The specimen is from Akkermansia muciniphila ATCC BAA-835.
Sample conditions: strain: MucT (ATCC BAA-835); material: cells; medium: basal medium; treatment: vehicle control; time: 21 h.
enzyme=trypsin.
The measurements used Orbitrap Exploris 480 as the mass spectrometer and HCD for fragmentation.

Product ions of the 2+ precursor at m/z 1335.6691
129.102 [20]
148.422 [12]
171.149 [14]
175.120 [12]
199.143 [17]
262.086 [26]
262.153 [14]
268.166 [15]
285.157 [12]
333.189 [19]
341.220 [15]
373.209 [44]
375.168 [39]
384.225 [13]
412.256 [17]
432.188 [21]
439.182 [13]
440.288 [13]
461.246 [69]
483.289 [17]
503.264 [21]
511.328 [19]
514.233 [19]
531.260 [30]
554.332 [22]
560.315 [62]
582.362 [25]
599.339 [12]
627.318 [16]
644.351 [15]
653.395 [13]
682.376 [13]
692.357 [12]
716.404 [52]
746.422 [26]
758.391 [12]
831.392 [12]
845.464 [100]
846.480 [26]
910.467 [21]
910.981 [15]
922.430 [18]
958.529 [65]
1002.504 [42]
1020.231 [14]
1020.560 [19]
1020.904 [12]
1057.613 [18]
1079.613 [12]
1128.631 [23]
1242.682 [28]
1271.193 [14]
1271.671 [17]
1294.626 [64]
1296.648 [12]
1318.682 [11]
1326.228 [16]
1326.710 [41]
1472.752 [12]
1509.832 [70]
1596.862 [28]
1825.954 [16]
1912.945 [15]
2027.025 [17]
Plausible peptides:
* M(+15.99)NIGVLNSGGDSPGLNAVIEGVVGAASR, 90%
Mods: oxidation on M1; Formula: C111H188N34O40S; Calculated mass: 2669.3443 Da; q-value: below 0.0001; Source protein: ATP-dependent 6-phosphofructokinase (pfkA, B2UL30); Residues: 1-28; Taxon: Akkermansia muciniphila; Neutral mass: 2669.324 Da
Annotated peaks:
129.102 [20] (unknown)
148.422 [12] (unknown)
171.149 [14] (int VV-CO)
175.120 [12] (y1)
199.143 [17] (int VV)
262.086 [26] (b2)
262.153 [14] (y2)
268.166 [15] (int PGL)
285.157 [12] (int NIG)
333.189 [19] (y3)
341.220 [15] (unknown)
373.209 [44] (unknown)
375.168 [39] (b3)
384.225 [13] (int NIGV)
412.256 [17] (unknown)
432.188 [21] (b4)
439.182 [13] (unknown)
440.288 [13] (unknown)
461.246 [69] (y5)
483.289 [17] (unknown)
503.264 [21] (a5)
511.328 [19] (unknown)
514.233 [19] (b5-NH3)
531.260 [30] (b5)
554.332 [22] (unknown)
560.315 [62] (y6)
582.362 [25] (unknown)
599.339 [12] (unknown)
627.318 [16] (b6-NH3)
644.351 [15] (b6)
653.395 [13] (unknown)
682.376 [13] (unknown)
692.357 [12] (unknown)
716.404 [52] (y8)
746.422 [26] (y16-H2O(2+))
758.391 [12] (b7)
831.392 [12] (unknown)
845.464 [100] (y9)
846.480 [26] (unknown)
910.467 [21] (unknown)
910.981 [15] (unknown)
922.430 [18] (unknown)
958.529 [65] (y10)
1002.504 [42] (unknown)
1020.231 [14] (unknown)
1020.560 [19] (unknown)
1020.904 [12] (unknown)
1057.613 [18] (y11)
1079.613 [12] (unknown)
1128.631 [23] (y12)
1242.682 [28] (y13)
1271.193 [14] (unknown)
1271.671 [17] (unknown)
1294.626 [64] (unknown)
1296.648 [12] (unknown)
1318.682 [11] (unknown)
1326.228 [16] (unknown)
1326.710 [41] (unknown)
1472.752 [12] (unknown)
1509.832 [70] (y16)
1596.862 [28] (y17)
1825.954 [16] (y20)
1912.945 [15] (y21)
2027.025 [17] (y22)